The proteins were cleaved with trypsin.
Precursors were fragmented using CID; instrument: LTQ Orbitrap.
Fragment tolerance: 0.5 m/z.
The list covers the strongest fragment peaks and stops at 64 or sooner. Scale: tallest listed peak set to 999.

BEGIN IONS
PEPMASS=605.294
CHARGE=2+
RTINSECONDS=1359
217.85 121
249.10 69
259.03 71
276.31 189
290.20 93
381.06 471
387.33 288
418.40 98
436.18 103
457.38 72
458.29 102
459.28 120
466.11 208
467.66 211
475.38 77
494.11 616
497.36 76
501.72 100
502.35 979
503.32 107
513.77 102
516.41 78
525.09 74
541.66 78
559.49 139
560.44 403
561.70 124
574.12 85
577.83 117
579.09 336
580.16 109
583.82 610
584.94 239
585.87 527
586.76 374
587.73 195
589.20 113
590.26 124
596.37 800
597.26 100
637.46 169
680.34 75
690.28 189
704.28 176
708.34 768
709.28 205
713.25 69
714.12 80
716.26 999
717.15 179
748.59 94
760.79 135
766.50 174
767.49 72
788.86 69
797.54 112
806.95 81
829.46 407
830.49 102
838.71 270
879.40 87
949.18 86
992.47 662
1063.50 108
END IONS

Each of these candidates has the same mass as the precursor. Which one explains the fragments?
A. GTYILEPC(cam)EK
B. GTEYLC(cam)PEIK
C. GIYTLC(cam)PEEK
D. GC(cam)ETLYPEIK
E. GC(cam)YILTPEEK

E = GC(cam)YILTPEEK. Matching b and y ions: 3 for A, 1 for B, 4 for C, 4 for D and 10 for E.

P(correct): 0.99
Fragment ions: 716.26 (y6+), 502.35 (y4+), 596.37 (parent-H2O++), 708.34 (b6+), 992.47 (y8+), 494.11 (b4+), 381.06 (b3+), 829.46 (y7+), 466.11 (a4+), 709.28 (b6+ iso1), 690.28 (b6-H2O+), 276.31 (y2+), 717.15 (y6+ iso1), 217.85 (b2+), 589.20 (b5-H2O+), 1063.50 (b9+), 503.32 (y4+ iso1), 830.49 (y7+ iso1), 680.34 (a6+), 259.03 (y2-NH3+)